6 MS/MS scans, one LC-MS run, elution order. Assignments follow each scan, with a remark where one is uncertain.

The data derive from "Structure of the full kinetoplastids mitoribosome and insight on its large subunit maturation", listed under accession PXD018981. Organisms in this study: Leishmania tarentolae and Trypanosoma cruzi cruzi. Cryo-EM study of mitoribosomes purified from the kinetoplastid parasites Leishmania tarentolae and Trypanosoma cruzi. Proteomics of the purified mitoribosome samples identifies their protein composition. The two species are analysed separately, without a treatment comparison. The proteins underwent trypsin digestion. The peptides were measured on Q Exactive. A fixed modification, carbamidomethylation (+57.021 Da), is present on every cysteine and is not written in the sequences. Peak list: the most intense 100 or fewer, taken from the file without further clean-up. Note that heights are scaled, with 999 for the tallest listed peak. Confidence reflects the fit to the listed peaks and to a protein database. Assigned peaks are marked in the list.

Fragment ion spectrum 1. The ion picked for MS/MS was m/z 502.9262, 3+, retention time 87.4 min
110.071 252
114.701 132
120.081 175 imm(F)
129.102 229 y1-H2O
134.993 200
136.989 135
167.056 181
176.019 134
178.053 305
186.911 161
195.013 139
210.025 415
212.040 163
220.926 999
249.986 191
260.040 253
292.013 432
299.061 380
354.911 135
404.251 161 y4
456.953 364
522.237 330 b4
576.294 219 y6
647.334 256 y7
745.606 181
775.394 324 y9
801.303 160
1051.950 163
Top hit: KMDFPIGAAGN(+0.98)ASVK
Probability: 90%

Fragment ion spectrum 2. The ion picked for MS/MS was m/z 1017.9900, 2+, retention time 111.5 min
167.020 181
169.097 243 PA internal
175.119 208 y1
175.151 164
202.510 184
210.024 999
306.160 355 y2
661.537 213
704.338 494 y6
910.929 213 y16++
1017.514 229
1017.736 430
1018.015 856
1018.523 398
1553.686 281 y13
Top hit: LTPAVNENYTDIPVSN(+0.98)MR
Probability: 90%

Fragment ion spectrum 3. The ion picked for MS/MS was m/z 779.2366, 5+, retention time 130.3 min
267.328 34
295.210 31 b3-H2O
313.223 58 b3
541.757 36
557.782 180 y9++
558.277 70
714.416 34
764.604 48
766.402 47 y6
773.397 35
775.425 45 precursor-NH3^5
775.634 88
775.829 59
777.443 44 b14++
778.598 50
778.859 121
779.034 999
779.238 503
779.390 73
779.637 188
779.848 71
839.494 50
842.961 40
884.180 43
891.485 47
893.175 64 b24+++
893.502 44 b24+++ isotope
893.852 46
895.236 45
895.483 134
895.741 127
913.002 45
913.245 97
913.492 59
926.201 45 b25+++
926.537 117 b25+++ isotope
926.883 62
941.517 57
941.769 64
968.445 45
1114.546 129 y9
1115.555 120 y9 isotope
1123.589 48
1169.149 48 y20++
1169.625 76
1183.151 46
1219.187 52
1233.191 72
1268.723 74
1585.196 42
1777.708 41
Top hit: KLAPIETTTRSEILPLVIRPPTSYVPNHETFLEK with an M+2 precursor
Probability: 60%

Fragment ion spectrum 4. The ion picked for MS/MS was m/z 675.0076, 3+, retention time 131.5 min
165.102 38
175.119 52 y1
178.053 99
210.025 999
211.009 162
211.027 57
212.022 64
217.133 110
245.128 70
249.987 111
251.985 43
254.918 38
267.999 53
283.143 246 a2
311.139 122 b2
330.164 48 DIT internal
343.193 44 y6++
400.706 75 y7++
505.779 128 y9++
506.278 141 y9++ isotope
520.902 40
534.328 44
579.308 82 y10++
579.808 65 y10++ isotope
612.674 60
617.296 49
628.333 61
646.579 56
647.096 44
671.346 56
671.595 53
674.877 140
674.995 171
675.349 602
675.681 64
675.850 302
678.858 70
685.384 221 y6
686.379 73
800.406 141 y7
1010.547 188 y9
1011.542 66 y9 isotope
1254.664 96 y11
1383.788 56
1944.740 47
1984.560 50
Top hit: YFEDITPFPLN(+0.98)GPKMPR
Probability: 90%

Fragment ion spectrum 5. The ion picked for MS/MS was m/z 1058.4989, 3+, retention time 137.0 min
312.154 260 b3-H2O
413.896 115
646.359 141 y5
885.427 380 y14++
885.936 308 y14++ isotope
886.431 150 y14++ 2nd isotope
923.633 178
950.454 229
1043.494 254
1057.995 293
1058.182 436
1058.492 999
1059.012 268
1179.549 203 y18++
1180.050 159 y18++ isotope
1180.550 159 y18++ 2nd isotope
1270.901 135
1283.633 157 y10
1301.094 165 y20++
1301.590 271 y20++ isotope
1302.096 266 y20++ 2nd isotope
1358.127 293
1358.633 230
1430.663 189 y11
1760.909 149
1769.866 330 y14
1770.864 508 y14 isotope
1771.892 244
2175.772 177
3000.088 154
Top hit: N(+0.98)TLQLNESWWEPLEFGWEQHNKEQK with an M+2 precursor
Probability: 70%
Close rivals: NTLQLN(+0.98)ESWWEPLEFGWEQHNKEQK with an M+2 precursor [15%]

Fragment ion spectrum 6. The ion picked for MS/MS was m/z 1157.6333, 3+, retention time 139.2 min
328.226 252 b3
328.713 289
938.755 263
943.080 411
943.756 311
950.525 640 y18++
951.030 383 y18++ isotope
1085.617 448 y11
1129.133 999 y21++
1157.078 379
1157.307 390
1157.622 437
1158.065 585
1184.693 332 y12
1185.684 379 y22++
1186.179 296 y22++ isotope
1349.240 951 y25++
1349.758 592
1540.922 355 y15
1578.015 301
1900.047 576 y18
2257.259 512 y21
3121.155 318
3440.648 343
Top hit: TIIATGSEPTELPFLPFDEKVVLSSTGALALPR with an M+1 precursor
Probability: 90%